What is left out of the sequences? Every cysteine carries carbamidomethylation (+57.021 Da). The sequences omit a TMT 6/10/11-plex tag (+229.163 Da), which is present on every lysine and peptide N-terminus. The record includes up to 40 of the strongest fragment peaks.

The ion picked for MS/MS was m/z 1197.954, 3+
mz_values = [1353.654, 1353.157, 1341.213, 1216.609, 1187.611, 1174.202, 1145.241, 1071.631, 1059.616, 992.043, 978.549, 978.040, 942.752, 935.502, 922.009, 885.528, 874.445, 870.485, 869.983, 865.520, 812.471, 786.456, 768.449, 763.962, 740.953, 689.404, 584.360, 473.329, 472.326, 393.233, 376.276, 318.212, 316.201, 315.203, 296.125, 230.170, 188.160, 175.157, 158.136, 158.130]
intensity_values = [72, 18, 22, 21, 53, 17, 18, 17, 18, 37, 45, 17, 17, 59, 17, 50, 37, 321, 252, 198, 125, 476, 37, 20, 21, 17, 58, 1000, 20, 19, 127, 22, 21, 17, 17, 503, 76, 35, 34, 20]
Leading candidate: YKDSAQKDDMIFEDCGNVPSEPK picked at isotope +2 (confidence 0.99)
PTMs: only the fixed ones; Chemical formula: C145[13C]16H253N33[15N]4O50S2; Monoisotopic mass: 3588.8252 Da; Cleavages seen: 12 of 22; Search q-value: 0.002; Protein: Sodium/potassium-transporting ATPase subunit beta-1 (Atp1b1, P14094); Protein's organism: Mus musculus
What each peak is: tag ion = 230.170, y1 = 376.276, b1 = 393.233, y2 = 473.329, y3-H2O = 584.360, y4 = 689.404, y5-H2O = 768.449, y5 = 786.456, b8²⁺ = 812.471, b3 = 865.520, b9²⁺ = 869.983, b9²⁺ M+1 = 870.485, y6 = 885.528, b10²⁺ = 935.502, b11²⁺ = 992.043, b14²⁺ = 1187.611, y9 = 1216.609, b17²⁺ = 1353.157, b17²⁺ M+1 = 1353.654

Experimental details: The sample was taken from Mus musculus. The proteins underwent trypsin digestion. The fragmentation method was HCD, and the measurements were made on Q Exactive.